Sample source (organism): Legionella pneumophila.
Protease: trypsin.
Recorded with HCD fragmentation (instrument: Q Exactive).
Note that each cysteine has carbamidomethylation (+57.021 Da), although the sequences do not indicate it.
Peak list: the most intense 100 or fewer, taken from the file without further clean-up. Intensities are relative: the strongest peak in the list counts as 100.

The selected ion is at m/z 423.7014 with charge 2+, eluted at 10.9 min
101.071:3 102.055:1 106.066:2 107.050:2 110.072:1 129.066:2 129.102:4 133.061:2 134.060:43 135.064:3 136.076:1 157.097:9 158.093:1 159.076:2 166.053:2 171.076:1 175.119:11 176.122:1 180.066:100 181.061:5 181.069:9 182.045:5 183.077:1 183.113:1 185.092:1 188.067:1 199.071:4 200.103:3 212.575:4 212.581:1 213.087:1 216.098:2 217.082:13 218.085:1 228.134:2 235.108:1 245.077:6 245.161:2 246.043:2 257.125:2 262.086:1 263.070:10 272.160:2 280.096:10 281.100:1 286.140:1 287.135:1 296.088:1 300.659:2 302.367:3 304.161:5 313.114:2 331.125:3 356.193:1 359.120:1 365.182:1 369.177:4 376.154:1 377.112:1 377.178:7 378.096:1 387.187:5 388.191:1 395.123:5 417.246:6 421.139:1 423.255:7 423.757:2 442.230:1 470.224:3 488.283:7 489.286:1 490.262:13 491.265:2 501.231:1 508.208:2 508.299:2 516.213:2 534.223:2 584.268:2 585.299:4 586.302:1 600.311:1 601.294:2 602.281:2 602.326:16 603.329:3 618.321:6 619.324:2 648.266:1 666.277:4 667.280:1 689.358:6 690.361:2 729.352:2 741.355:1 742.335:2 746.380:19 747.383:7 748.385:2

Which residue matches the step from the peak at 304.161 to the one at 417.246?
That is a gap of 113.085, so it matches leucine or isoleucine (L/I) (residue mass 113.084).

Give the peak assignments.
- y1, 175.119
- y2, 304.161
- y3, 417.246
- y4, 488.283
- y5, 602.326
- b2, 245.077
- b3, 359.120
- y1-NH3, 158.093
- y2-NH3, 287.135
- y5-NH3, 585.299
- a2, 217.082
- a3, 331.125
- E immonium, 102.055
- y1 iso1, 176.122
- a2 iso1, 218.085
- y4 iso1, 489.286
- y5-NH3 iso1, 586.302
- y5 iso1, 603.329

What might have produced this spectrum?
1. DENALER (almost certain)
Further peaks fit a co-eluting peptide: VGAQLSDR, 2+, precursor 423.23. Ions: b2 157.097, b3 228.134, b4 356.193, y3 377.178, y4 490.262, y5 618.321, y6 689.358, y7 746.380